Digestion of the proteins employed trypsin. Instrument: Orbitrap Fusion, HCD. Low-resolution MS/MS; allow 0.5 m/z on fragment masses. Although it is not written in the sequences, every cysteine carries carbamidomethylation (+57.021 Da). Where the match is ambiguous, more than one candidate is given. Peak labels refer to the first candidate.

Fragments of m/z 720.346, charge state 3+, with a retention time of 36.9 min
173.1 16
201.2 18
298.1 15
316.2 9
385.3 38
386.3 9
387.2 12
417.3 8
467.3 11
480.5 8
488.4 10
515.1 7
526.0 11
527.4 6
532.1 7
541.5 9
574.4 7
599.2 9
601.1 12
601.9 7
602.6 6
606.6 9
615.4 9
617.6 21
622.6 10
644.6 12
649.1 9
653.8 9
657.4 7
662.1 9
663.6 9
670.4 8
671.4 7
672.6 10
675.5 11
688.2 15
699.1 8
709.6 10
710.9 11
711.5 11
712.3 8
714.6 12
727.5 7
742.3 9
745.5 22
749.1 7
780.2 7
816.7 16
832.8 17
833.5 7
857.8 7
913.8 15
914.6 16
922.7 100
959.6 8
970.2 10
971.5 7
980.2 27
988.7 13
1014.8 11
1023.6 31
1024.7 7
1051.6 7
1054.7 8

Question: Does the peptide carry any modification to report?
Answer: None to report.

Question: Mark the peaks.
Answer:
* 201.2 = b2+
* 316.2 = b3+
* 385.3 = a4+
* 417.3 = y3+
* 480.5 = b9++
* 488.4 = y4+
* 601.1 = y11++
* 617.6 = y5+
* 663.6 = b13-H2O++
* 672.6 = b13++
* 699.1 = b14-H2O++
* 714.6 = prec-H2O+++
* 727.5 = y6-H2O+
* 745.5 = y6+
* 816.7 = y7+
* 922.7 = y17++
* 959.6 = b9+
* 980.2 = y18++
* 988.7 = y9+
* 1023.6 = y19++

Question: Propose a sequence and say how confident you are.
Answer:
1. ISDPSSRSEPDATAQEAIER	99%

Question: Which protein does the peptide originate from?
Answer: SclB protein (KEC54_04875, A0AAX3WHU6), residues 83 to 102 (not unique: other genes encoding it, 2).

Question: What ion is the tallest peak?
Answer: mz=922.7; ion=y17++; description=the last 17 residues (PSSRSEPDATAQEAIER), charge 2+

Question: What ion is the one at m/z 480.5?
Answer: Identity of m/z 480.5: b9++ - the first 9 residues (ISDPSSRSE), charge 2+.